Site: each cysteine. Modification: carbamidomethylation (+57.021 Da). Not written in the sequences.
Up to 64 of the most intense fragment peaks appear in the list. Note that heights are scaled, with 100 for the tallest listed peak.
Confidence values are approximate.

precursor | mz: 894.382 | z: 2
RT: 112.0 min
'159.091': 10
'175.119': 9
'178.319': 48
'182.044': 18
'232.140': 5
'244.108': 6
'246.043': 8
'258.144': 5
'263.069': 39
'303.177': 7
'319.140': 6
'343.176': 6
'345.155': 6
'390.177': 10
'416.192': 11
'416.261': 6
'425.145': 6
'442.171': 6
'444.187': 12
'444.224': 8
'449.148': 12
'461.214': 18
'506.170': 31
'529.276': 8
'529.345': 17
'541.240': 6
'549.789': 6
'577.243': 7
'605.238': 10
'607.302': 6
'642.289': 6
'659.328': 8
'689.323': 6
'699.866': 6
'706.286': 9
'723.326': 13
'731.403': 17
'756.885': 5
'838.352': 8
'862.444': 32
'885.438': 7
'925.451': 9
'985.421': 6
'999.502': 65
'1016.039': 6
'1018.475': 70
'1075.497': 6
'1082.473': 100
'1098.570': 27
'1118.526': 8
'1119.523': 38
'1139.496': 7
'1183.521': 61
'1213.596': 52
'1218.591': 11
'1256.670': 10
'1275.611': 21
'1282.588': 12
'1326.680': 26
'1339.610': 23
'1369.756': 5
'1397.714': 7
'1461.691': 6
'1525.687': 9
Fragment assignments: 1082.47 (y8) | 1018.48 (y8-CH4SO) | 1183.52 (y9) | 263.07 (b2) | 1119.52 (y9-CH4SO) | 506.17 (b4) | 1339.61 (y11) | 1275.61 (y11-CH4SO) | 723.33 (y5) | 1282.59 (y10) | 449.15 (b3) | 1218.59 (y10-CH4SO) | 605.24 (b5) | 159.09 (imm. W) | 175.12 (y1) | 1525.69 (y12) | 706.29 (b6) | 444.22 (int(WGVT)) | 659.33 (y5-CH4SO) | 838.35 (y6) | 577.24 (a5) | 442.17 (b4-CH4SO) | 541.24 (b5-CH4SO) | 1461.69 (y12-CH4SO) | 343.18 (int(WGV)) | 642.29 (b6-CH4SO) | 985.42 (y7) | 258.14 (int(GVT))
Top hit: DM[+15.9949]WGVTPFDQM[+15.9949]LCR
Match confidence: firm, 99%
PTMs: oxidation on M2 and oxidation on M11
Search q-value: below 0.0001
Residues the ladder does not order: D1-M2, Q10-C13

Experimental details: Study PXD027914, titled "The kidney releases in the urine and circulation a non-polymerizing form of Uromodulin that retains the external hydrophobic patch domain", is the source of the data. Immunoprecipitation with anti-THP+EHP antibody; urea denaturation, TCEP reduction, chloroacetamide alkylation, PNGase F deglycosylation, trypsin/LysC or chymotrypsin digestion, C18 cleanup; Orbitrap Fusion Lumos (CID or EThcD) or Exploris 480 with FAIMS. Digestion was done with trypsin. Precursor fragmentation: HCD.